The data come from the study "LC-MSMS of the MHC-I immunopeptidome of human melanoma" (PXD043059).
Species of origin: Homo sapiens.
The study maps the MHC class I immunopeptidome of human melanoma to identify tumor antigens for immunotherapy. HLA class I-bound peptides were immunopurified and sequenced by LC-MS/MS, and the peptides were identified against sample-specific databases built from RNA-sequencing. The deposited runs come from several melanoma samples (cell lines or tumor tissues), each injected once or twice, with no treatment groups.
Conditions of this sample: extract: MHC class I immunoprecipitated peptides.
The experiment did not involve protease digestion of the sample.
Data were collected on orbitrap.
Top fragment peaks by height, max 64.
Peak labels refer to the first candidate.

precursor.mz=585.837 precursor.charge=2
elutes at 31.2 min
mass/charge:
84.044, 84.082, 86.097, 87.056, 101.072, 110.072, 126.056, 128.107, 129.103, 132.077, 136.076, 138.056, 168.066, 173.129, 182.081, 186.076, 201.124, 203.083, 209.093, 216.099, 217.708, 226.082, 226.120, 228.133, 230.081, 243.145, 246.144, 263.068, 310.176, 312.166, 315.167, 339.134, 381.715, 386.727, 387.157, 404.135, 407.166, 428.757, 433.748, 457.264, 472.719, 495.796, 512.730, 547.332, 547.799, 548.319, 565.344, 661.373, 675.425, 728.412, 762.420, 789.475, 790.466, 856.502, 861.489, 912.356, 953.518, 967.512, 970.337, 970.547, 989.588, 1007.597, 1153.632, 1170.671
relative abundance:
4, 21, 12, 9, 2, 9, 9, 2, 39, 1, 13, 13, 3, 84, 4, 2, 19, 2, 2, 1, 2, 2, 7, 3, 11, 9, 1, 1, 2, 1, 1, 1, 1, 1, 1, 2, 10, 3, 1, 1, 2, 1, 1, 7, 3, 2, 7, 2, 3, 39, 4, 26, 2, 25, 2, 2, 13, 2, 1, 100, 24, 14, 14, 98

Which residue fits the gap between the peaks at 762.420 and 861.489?
The residue mass of valine (V) is 99.068, which matches the gap of 99.069.

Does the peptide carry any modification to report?
No modifications to list.

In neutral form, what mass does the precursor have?
1169.659 Da, the result of (m/z minus 1.00728) times 2.

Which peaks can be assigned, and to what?
y7	970.547
a2	173.129
y5	728.412
y6	856.502
b8	989.588
imm. K-NH3	84.082
b2	201.124
y7-NH3	953.518
imm. Y	136.076
imm. L/I	86.097
imm. N	87.056
internal-NK	243.145
y4-H2O	547.332
y4	565.344
b6	762.420
y1	182.081
y6²⁺	428.757
internal-IN	228.133
y2	310.176
b7	861.489
y4-NH3	548.319
b6²⁺	381.715
b3	315.167

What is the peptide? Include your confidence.
SINKYRVKY
P(correct): 0.99

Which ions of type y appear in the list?
y1, y2, y4, y5, y6 and y7.

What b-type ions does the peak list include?
b2, b3, b6, b7 and b8.